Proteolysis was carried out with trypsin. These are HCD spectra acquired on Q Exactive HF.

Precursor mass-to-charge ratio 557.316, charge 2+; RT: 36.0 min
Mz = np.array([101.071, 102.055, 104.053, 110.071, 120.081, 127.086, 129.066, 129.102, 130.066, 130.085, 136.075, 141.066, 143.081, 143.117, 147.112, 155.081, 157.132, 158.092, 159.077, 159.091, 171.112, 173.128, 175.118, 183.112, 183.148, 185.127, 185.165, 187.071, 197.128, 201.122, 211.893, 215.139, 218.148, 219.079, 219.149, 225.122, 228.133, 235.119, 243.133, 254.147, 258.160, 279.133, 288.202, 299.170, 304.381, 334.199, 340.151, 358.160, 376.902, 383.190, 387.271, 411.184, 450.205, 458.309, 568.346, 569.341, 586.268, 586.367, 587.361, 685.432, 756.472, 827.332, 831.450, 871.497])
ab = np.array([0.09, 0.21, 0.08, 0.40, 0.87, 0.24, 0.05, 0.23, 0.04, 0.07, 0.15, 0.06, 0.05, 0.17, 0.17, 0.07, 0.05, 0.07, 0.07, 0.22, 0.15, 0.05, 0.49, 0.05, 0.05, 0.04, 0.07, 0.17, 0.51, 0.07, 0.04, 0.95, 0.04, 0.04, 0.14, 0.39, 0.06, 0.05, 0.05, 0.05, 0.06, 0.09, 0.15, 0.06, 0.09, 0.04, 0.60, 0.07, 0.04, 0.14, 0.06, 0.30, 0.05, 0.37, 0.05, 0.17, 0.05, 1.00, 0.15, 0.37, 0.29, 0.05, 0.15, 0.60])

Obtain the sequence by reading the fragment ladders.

A neutral mass of 1112.617 Da follows from the precursor at m/z 557.316 with charge 2+.

y ions: C-terminus first, starting mass water plus a proton (19.018):
y1 175.118: +156.100 = R
y2 288.202: +113.084 = L/I
y3 387.271: +99.069 = V
y4 458.309: +71.038 = A
y5 586.367: +128.058 = Q
y6 685.432: +99.065 = V
y7 756.472: +71.040 = A
y8 871.497: +115.025 = D
How far from the last y ion to MH+? 242.13 = maybe E + L/I, or K + N; order not shown

Here is the b series, read from the N-terminus and starting from a proton (1.007):
b2 243.133: +242.126 = maybe E + L/I, or K + N; order not shown
b3 358.160: +115.027 = D

What the steps support is (242.126 Da)DAVQAVLR; they leave the rest open. L stands for leucine or isoleucine, which have the same mass.

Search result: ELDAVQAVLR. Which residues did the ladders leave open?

- EL: calculated 242.127, observed 242.126
Peptide mass: 1112.619 Da (calculated).

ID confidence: 99%
Peak labels:
m/z 101.071: immonium Q
m/z 102.055: a1
m/z 143.117: int(AV-CO)
m/z 158.092: y1-NH3
m/z 159.077: int(DA-CO)
m/z 171.112: int(AV)
m/z 175.118: y1
m/z 187.071: int(DA)
m/z 215.139: a2
m/z 225.122: b2-H2O
m/z 228.133: int(VQ)
m/z 243.133: b2
m/z 288.202: y2
m/z 299.170: int(AVQ)
m/z 340.151: b3-H2O
m/z 358.160: b3
m/z 387.271: y3
m/z 411.184: b4-H2O
m/z 458.309: y4
m/z 569.341: y5-NH3
m/z 586.367: y5
m/z 685.432: y6
m/z 756.472: y7
m/z 871.497: y8